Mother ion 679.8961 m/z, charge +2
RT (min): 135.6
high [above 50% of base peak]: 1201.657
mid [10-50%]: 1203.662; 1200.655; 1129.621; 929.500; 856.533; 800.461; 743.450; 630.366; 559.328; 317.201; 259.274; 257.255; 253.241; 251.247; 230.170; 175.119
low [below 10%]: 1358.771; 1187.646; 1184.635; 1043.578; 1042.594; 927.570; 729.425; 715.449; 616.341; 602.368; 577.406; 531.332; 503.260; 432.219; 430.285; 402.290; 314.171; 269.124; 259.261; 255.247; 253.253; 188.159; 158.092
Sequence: [TMT6plex]-SLEALIAQER
Match confidence: 0.99
PTMs: a TMT 6/10/11-plex tag on the N-terminus; Theoretical neutral mass: 1357.7768 Da; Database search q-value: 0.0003; Source protein: IF rod domain-containing protein (MGAL_10B045472, A0A8B6FYZ0); Residues: 398-407; Measured neutral mass: 1357.778 Da; Order not shown by the fragments: Q8-E9
Labelled peaks:
158.09,y1-17
175.12,y1
230.17,intact tag
314.17,internal LEA
317.20,b1
402.29,a2
430.29,b2
432.22,y3
503.26,y4
531.33,a3
559.33,b3
602.37,a4
616.34,y5
630.37,b4
729.43,y6
743.45,b5
800.46,y7
856.53,b6
927.57,b7
929.50,y8
1042.59,y9

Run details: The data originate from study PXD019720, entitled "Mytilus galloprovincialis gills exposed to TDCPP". Source species: Mytilus galloprovincialis. Conditions of this sample: run type: fraction series; material: gills; mixed conditions: control, solvent control (acetone) and TDCPP 10 µg/L at 7 and 28 days; extract: high pH reversed-phase peptide fraction; fraction: fraction 4. Proteins were cut into peptides with trypsin. The mass spectrometer was LTQ Orbitrap Elite.